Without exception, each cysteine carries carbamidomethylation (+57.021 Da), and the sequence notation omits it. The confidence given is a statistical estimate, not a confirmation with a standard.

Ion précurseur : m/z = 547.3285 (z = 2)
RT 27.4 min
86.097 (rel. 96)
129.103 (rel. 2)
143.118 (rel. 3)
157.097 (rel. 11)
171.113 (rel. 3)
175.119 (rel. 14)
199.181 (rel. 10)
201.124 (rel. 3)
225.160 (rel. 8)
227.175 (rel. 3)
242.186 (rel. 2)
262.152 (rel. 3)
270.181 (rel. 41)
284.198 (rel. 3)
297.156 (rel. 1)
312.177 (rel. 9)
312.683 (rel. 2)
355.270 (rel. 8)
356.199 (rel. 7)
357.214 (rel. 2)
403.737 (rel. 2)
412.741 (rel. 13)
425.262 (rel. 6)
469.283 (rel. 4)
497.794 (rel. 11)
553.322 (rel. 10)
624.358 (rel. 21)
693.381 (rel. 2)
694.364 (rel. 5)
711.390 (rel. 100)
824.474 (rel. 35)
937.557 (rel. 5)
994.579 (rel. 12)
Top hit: VGLISAQLHR, confident
PTMs: none; Theoretical neutral mass: 1092.6404 Da; Precursor error: +1.9 ppm; Backbone bonds with an ion: 9 of 9; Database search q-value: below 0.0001; Protein: Antibiotic biosynthesis monooxygenase (GPY51_03270, A0A6L9JFV5); Measured neutral mass: 1092.642 Da; Order not shown by the fragments: none
Explained peaks:
86.097 (rel. 96) [imm(L/I)]
129.103 (rel. 2) [a2]
143.118 (rel. 3) [int GL-CO]
157.097 (rel. 11) [b2]
171.113 (rel. 3) [int GL]
175.119 (rel. 14) [y1]
199.181 (rel. 10) [int LI-CO]
201.124 (rel. 3) [int IS]
225.160 (rel. 8) [?]
227.175 (rel. 3) [int LI]
242.186 (rel. 2) [a3]
262.152 (rel. 3) [?]
270.181 (rel. 41) [b3]
284.198 (rel. 3) [int GLI]
297.156 (rel. 1) [?]
312.177 (rel. 9) [y2]
312.683 (rel. 2) [y5++]
355.270 (rel. 8) [?]
356.199 (rel. 7) [y6++]
357.214 (rel. 2) [?]
403.737 (rel. 2) [y7-H2O++]
412.741 (rel. 13) [y7++]
425.262 (rel. 6) [y3]
469.283 (rel. 4) [y8++]
497.794 (rel. 11) [y9++]
553.322 (rel. 10) [y4]
624.358 (rel. 21) [y5]
693.381 (rel. 2) [y6-H2O]
694.364 (rel. 5) [y6-NH3]
711.390 (rel. 100) [y6]
824.474 (rel. 35) [y7]
937.557 (rel. 5) [y8]
994.579 (rel. 12) [y9]

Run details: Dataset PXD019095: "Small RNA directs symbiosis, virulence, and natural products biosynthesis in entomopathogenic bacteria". This one is from Photorhabdus laumondii. Digestion: trypsin. The mass spectrometer used for acquisition was Q Exactive.